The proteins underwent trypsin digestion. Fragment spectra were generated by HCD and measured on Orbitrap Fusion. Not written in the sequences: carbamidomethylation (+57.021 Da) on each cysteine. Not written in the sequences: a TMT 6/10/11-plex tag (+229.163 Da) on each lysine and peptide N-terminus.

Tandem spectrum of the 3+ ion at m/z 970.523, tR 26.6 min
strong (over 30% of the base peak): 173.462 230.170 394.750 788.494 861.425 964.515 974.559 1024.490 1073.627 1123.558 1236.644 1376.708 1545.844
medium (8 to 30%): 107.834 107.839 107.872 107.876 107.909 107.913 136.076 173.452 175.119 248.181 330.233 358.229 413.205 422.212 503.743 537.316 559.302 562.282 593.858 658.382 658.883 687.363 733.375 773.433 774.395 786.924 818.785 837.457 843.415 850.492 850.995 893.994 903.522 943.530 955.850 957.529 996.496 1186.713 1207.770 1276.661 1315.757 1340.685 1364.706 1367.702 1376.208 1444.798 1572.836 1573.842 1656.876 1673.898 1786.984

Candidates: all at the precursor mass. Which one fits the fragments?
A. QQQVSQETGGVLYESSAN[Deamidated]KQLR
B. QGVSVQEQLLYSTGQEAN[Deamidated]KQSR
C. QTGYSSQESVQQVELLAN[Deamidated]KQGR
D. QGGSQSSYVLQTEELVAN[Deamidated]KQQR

Best fit: D
Matched b and y ions: 3 for A, 4 for B, 4 for C and 29 for D.

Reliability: near certain, 99%
Fragment assignments: Imm-Y at 136.076, y1 at 175.119, cleaved tag at 230.170, a1 at 330.233, b1 at 358.229, y4²⁺ at 394.750, y7²⁺ at 537.316, b4 at 559.302, y8²⁺ at 593.858, y9²⁺ at 658.382, y9²⁺ iso1 at 658.883, b5 at 687.363, y11²⁺ at 773.433, b6 at 774.395, y4 at 788.494, y12²⁺ at 837.457, b7-H2O at 843.415, b7 at 861.425, y13²⁺ at 893.994, y5 at 903.522, y14²⁺ at 943.530, y6-NH3 at 957.529, precursor-H2O³⁺ at 964.515, y6 at 974.559, a8 at 996.496, b8 at 1024.490, y7 at 1073.627, b9 at 1123.558, y8 at 1186.713, b10 at 1236.644, y21²⁺ at 1276.661, y9 at 1315.757, b11 at 1364.706, y10 at 1444.798, y11 at 1545.844, y12-NH3 at 1656.876, y12 at 1673.898, y13 at 1786.984